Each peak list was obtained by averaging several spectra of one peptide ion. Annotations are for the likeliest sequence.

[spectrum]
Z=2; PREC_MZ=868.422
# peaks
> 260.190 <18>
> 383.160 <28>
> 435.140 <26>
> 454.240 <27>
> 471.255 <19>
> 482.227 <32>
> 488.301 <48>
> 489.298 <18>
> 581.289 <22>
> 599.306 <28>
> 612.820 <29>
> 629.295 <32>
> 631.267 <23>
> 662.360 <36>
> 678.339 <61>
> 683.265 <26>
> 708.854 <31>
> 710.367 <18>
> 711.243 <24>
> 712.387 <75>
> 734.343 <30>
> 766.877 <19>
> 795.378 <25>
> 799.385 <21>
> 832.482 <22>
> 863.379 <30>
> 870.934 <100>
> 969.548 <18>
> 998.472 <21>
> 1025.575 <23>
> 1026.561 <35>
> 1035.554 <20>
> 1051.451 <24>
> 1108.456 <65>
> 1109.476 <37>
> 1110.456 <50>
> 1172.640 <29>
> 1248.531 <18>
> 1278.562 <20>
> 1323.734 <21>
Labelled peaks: y2 at 260.19 | b4 at 435.14 | y4 at 488.30 | y4 iso1 at 489.30 | a6 at 683.27 | y12^2 at 708.85 | b6 at 711.24 | b14^2 at 795.38 | y9 at 1025.58 | y10 at 1172.64 | b11 at 1248.53
Proposed peptide: FGDDEFGHMLVN(deam)ILK (99%)
Mods: deamidation on N12; Formula: C79H118N18O24S; Matched intensity: 23%; Bond coverage: 7 of 14; Source protein: Fructokinase-2 (FRK2, Q6XZ78); Position in protein: 72-86; Species: Zea mays; Order taken from the database: F1-D3, G7-V11, N12-I13

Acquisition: The sample under study is from Zea mays. The fragments were produced by CID.